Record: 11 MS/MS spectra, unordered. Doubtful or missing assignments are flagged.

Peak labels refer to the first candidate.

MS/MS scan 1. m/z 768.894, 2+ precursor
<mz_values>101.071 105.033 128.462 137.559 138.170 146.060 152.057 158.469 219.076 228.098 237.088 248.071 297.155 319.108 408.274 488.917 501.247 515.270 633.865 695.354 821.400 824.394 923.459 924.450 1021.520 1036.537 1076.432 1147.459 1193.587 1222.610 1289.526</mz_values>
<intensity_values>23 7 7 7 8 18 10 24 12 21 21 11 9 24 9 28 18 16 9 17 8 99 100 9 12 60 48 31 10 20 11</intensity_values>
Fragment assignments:
y5+	695.35
y6+ +E	824.39
y7+ +V	923.46
y8+ +L	1036.54
y9+ +W	1222.61
b4+	501.25
b3-H2O+	297.16
immonium Q	101.07
Leading candidate: VSQWLVEYTQQR
Chance of being right: 0.90
Bonds covered: 5 of 11; From protein: Aerobic glycerol-3-phosphate dehydrogenase (glpD, P13035); Neutral mass: 1535.773 Da

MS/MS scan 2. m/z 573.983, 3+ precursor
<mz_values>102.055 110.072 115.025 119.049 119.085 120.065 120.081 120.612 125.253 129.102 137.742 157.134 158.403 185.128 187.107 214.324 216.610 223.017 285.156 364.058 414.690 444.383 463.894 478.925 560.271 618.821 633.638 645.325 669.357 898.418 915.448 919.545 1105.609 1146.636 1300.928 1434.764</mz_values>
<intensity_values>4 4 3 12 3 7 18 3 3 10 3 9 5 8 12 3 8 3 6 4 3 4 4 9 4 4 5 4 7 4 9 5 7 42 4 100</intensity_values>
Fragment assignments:
y8+	919.55
y10+ +DA	1105.61
y11++ +M	618.82
y12++ +T	669.36
y13+ +P	1434.76
y13+++	478.93
b2+ +VS	187.11
y1-H2O+	129.10
immonium E	102.06
immonium F	120.08
Leading candidate: VSVPTMDAAEAFKLIK
Chance of being right: 0.90
Bonds covered: 6 of 15; From protein: 4-hydroxy-3-methylbut-2-en-1-yl diphosphate synthase (flavodoxin) (ispG, P62622); Neutral mass: 1718.927 Da

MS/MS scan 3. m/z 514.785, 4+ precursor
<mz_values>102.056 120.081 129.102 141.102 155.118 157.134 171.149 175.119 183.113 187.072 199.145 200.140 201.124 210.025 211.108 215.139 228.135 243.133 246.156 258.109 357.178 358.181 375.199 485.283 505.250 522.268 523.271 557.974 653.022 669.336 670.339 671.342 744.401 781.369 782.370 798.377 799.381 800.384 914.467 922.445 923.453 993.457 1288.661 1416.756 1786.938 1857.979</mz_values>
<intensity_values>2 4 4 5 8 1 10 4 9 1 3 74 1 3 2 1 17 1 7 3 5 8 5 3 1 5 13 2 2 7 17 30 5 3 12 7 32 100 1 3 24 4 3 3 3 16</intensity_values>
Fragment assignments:
y1+ +R	175.12
y4+ +VNP	485.28
y8+	914.47
y11+ +FNI	1288.66
y12+ +K	1416.76
y13++ +A	744.40
y15+++ +AI	557.97
y16+ +D	1786.94
y17+ +A	1857.98
y18+++ +V	653.02
b2+ +VV	199.15
a2+	171.15
immonium F	120.08
Leading candidate: VVADAIAKFNIDADKVNPR
Chance of being right: 0.90
Bonds covered: 10 of 18; From protein: Pyruvate dehydrogenase E1 component (aceE, P0AFG9); Neutral mass: 2055.111 Da

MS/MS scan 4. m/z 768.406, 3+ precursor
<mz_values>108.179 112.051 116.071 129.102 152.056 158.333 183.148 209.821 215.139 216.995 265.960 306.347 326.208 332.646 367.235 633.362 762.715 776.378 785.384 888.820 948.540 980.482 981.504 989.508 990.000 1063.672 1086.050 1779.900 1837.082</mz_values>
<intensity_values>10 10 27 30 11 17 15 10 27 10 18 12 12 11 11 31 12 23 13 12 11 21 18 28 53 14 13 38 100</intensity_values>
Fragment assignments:
y1+ +P	116.07
y3+ +PL	326.21
b15++	785.38
b17+ +PL	1779.90
b19++ +PT	989.51
b15-H2O++	776.38
Leading candidate: VDRPTAEC[Carbamidomethyl]AAALDKAPLPTPLP
Chance of being right: 0.60
Neutral mass: 2302.196 Da

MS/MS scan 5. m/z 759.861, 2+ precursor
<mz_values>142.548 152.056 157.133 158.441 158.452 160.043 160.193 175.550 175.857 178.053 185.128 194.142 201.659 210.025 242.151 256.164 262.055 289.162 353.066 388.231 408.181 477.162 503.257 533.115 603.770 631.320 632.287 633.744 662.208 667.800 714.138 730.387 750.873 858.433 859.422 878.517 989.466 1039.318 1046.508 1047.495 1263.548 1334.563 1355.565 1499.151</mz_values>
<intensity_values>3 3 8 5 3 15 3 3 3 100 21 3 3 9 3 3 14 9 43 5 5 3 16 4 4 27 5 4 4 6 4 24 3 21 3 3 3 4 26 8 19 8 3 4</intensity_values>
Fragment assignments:
y2+ +NR	289.16
y3+ +V	388.23
y4+ +D	503.26
y5+ +Q	631.32
y6+ +V	730.39
y7+ +Q	858.43
y8+ +M	989.47
y9+ +G	1046.51
y10++ +C[Carbamidomethyl]	603.77
y11+ +G	1263.55
y11++	632.29
y12++ +A	667.80
b2+ +IA	185.13
b3+ +A	256.16
a2+	157.13
Leading candidate: IAAGC[Carbamidomethyl]GMQVQDVNR
Chance of being right: 0.99
Bonds covered: 11 of 13; From protein: Signal recognition particle protein (ffh, P0AGD9); Neutral mass: 1517.707 Da

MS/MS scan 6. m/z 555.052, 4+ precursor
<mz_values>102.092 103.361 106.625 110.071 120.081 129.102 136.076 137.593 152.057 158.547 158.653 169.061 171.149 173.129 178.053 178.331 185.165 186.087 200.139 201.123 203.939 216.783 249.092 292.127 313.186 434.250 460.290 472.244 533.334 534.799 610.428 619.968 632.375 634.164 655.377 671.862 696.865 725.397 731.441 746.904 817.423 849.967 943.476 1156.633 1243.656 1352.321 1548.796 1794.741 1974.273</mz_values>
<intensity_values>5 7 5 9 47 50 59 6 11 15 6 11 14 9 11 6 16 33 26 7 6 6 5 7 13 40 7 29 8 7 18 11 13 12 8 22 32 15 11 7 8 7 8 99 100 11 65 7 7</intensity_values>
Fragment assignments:
y5+	632.38
y6+ +V	731.44
y10+	1156.63
y11+ +S	1243.66
y12++ +V	671.86
y14++ +YQ	817.42
b3+ +VVN	313.19
y1-H2O+	129.10
a2+	171.15
immonium Y	136.08
Leading candidate: VVNIASYQVSPNDVVSIREK
Chance of being right: 0.90
Bonds covered: 7 of 19; From protein: Small ribosomal subunit protein uS4 (rpsD, P0A7W0); Neutral mass: 2216.179 Da

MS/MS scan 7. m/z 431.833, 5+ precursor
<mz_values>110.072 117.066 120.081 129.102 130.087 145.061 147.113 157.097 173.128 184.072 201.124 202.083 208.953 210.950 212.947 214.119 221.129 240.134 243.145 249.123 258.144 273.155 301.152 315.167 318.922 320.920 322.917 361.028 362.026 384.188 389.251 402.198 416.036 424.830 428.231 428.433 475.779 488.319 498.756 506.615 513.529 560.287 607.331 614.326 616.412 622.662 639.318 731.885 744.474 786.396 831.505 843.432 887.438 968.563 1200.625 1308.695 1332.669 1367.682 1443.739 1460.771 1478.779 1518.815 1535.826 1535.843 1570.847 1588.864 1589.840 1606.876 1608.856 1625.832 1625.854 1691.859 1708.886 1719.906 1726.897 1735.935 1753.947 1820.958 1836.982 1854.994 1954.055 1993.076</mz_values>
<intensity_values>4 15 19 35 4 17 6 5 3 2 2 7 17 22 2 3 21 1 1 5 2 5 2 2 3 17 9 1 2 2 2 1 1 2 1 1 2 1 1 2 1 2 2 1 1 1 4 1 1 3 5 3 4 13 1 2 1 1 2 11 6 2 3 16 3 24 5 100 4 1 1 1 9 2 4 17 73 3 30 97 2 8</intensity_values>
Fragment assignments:
y1+ +K	147.11
y3+ +NK	389.25
y4+ +V	488.32
y5+ +K	616.41
y6+ +Q	744.47
y7+ +S	831.51
y8+ +H	968.56
y11+ +PQD	1308.70
y13+ +AR	1535.84
y14+ +A	1606.88
y15+ +F	1753.95
y16+ +T	1854.99
y17+ +V	1954.06
b2+ +SG	145.06
b3+ +G	202.08
b4+ +V	301.15
b5+ +T	402.20
y1-H2O+	129.10
y1-NH3+	130.09
y8-H2O++	475.78
y13-NH3+	1518.82
y14-H2O+	1588.86
y14-NH3+	1589.84
y15-H2O+	1735.94
y16-H2O+	1836.98
y18-H2O+	1993.08
b3-H2O+	184.07
b5-H2O+	384.19
a2+	117.07
a4+	273.16
parent-H2O^5	428.23
parent-NH3^5	428.43
int GV	157.10
int VT-CO	173.13
int VT	201.12
int VN	214.12
int TF-CO	221.13
int GVT-H2O	240.13
int NK	243.15
int TF	249.12
int GVT	258.14
int GGVT	315.17
immonium H	110.07
immonium F	120.08
Leading candidate: SGGVTFAARPQDHSQKVNKK
Chance of being right: 0.99
Bonds covered: 14 of 19; From protein: Large ribosomal subunit protein uL4 (rplD, P60725); Neutral mass: 2154.129 Da

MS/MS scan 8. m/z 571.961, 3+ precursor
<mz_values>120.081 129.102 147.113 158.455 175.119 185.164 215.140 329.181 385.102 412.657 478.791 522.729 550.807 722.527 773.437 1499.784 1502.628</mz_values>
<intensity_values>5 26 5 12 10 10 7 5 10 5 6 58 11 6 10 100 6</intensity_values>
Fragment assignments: nothing assigned
Leading candidate: no peptide assigned
Neutral mass: 1712.861 Da

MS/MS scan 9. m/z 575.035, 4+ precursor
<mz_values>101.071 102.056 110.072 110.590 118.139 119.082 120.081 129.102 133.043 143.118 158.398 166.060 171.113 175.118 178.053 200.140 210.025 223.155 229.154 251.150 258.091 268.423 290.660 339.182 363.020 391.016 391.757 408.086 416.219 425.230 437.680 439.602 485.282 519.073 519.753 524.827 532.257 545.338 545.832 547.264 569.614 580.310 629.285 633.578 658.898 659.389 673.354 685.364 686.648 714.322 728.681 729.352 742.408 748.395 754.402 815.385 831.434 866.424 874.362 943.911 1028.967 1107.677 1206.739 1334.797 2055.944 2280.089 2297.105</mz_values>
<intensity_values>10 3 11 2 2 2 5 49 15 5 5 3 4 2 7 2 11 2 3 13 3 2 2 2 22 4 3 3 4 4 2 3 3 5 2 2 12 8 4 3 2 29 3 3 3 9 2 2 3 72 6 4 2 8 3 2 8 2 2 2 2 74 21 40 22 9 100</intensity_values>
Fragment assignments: nothing assigned
Leading candidate: none found
Neutral mass: 2296.111 Da

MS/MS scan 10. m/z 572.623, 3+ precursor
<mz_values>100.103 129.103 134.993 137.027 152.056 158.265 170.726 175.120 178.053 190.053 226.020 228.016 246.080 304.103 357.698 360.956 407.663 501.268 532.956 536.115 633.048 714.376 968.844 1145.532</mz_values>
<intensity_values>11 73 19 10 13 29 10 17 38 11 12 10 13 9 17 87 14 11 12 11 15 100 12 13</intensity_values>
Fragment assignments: nothing assigned
Leading candidate: unidentified
Neutral mass: 1714.847 Da

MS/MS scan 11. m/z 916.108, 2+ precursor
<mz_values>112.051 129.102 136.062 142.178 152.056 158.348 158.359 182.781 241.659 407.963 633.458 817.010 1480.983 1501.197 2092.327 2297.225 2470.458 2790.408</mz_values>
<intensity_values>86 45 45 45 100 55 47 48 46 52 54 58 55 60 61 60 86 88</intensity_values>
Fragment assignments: nothing assigned
Leading candidate: unassigned
Neutral mass: 1830.201 Da

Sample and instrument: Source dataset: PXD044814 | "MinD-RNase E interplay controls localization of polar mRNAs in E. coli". Material from Escherichia coli was analysed. The study asks which proteins localize E. coli mRNAs to the cell poles. Polar transcripts tagged with MS2 binding sites, or an untagged binding-site control, were expressed in a minicell-producing strain. Proteins bound to MS2-GFP were pulled down from purified minicells with anti-GFP and identified by LC-MS/MS. Proteolysis was carried out with trypsin. MS/MS acquired on Q Exactive Plus. The peak lists were processed by MaxQuant, which moves fragments of known charge to their 1+ m/z.